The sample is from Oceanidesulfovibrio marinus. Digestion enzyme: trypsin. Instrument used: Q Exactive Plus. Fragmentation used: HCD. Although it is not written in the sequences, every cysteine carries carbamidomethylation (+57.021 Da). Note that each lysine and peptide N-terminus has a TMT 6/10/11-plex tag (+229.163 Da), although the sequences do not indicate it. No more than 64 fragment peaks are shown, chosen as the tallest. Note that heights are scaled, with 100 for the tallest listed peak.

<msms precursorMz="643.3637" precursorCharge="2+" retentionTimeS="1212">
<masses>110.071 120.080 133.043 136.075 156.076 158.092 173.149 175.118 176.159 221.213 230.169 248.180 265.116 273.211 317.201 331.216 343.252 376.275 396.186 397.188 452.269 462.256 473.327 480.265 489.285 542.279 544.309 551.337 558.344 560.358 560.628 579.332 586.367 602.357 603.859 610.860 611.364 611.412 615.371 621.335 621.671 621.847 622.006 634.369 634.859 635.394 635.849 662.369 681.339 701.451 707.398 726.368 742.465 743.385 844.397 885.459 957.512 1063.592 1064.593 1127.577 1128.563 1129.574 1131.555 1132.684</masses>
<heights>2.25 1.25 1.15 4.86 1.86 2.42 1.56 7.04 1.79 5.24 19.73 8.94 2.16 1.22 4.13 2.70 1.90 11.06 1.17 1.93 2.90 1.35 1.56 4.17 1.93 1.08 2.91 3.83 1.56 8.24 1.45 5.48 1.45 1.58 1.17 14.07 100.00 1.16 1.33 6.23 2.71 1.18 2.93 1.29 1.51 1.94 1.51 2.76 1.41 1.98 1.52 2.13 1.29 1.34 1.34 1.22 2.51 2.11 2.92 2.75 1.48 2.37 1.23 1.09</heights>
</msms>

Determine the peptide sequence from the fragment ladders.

Precursor m/z = 643.3637, charge = 2+, neutral mass = 1284.713 Da.

y ladder, read from the C-terminal end, beginning with water plus a proton (19.018):
y1 376.275: +357.257 = K(+229.16)
y3 560.358: +184.083 = possibly P + S
y4 707.398: +147.040 = M(+15.99)
From the end of the y ladder to the whole peptide (MH+): 578.32 = possibly W + Y, after taking off the terminal +229.16

b series from the N-terminal end, starting value H+ (1.007):
b1 317.201: +316.194 = S with the terminal +229.16
b2 480.265: +163.064 = Y
b3 579.332: +99.067 = V
b4 726.368: +147.036 = M(+15.99)
Going from the last b ion to the whole peptide (MH+ minus water): 541.34 = an unassigned stretch

The steps fix SYVM(+15.99)(184.083 Da)K, where a mass stands for residues that they leave open.

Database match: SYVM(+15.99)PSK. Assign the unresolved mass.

PS weighs 184.085, for the gap of 184.083.
Its calculated mass is 1284.715 Da, and the precursor gives 1284.713.

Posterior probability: 95%
Peak assignments: 376.28 y1 | 560.36 y3 | 707.40 y4 | 317.20 b1 | 480.27 b2 | 579.33 b3 | 726.37 b4 | 742.47 y5-64 | 462.26 b2-18 | 662.37 b4-64 | 452.27 a2 | 551.34 a3 | 611.36 precursor-64^2 | 136.08 imm(Y) | 230.17 tag ion